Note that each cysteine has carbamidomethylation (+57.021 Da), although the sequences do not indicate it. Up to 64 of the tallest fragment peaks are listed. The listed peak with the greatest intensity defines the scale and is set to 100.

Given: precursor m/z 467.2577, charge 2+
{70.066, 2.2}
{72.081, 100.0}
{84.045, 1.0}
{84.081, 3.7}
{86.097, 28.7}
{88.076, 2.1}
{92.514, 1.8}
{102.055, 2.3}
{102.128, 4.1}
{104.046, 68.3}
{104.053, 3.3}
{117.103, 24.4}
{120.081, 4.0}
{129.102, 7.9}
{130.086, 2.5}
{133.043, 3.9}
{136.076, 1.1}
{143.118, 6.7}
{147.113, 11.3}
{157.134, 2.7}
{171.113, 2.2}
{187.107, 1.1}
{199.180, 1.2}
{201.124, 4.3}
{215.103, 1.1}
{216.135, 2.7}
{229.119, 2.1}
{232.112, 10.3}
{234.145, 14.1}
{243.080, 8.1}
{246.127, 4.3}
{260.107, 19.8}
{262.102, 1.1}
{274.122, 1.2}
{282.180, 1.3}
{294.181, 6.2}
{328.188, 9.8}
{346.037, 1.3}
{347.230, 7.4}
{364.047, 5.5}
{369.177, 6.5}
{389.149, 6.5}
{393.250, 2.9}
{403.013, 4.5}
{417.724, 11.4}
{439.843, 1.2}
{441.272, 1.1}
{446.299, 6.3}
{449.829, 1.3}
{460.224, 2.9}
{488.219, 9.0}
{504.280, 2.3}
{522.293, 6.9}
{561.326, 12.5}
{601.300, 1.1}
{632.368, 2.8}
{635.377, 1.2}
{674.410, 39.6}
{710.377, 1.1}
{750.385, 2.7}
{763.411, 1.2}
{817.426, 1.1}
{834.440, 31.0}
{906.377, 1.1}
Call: VCLDVISK [99%]
Mods: only the fixed ones
Precursor mass error: +0.8 ppm
Backbone bonds with an ion: 7 of 7
From protein: Putative vitellogenin-2 (A0A4D5RG15)
Precursor neutral mass: 932.501 Da
Interpreted peaks: [(72.081, "V immonium"), (84.081, "K-NH3 immonium"), (86.097, "L/I immonium"), (129.102, "y1-H2O+"), (130.086, "y1-NH3+"), (133.043, "C(cam) immonium"), (147.113, "y1+"), (187.107, "internal-DV-CO"), (201.124, "internal-IS"), (215.103, "internal-DV"), (216.135, "y2-H2O+"), (229.119, "internal-LD"), (232.112, "a2+"), (234.145, "y2+"), (246.127, "internal-CL-CO"), (260.107, "b2+"), (274.122, "internal-CL"), (328.188, "internal-LDV"), (347.230, "y3+"), (389.149, "internal-CLD"), (417.724, "y7++"), (441.272, "internal-LDVI"), (446.299, "y4+"), (460.224, "a4+"), (488.219, "b4+"), (561.326, "y5+"), (674.410, "y6+"), (834.440, "y7+")]

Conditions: The digestion used trypsin. The instrument was Q Exactive.